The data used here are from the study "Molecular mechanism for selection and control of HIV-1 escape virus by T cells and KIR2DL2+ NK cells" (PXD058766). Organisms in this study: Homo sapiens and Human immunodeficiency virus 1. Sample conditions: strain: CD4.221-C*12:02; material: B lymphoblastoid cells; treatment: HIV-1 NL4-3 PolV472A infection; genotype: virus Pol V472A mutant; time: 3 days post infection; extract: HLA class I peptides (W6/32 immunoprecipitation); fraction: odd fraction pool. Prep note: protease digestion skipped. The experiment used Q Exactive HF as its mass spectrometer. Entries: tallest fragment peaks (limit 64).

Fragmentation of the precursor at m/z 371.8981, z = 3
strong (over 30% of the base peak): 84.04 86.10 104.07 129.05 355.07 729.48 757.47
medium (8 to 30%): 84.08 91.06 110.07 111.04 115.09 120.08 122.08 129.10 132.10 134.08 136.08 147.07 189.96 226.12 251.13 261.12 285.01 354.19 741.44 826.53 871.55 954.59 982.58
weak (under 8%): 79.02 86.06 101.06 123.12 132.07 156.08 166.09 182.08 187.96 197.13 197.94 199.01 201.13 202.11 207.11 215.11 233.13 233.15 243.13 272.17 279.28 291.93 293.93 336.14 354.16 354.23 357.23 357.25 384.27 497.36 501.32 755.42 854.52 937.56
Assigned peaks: {"132.10": "y1+", "384.27": "b3+", "757.47": "b6+", "854.52": "b7+", "982.58": "b8+", "243.13": "y2-NH3+", "120.08": "b2-NH3++", "729.48": "a6+", "826.53": "a7+", "954.59": "a8+", "84.04": "Q-NH3 immonium", "84.08": "K-NH3 immonium", "86.10": "L/I immonium", "136.08": "Y immonium"}
Suggested sequence: RVKPYLPQI [good, 90%]
Formula: C53H88N14O12; Calculated monoisotopic mass: 1112.6706 Da; Mass error: +1.7 ppm; Share of listed intensity explained: 45%; Cleavages seen: 4 of 8; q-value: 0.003; Taxon: Homo sapiens; Neutral mass: 1112.672 Da; Order not shown by the fragments: R1-K3, P4-L6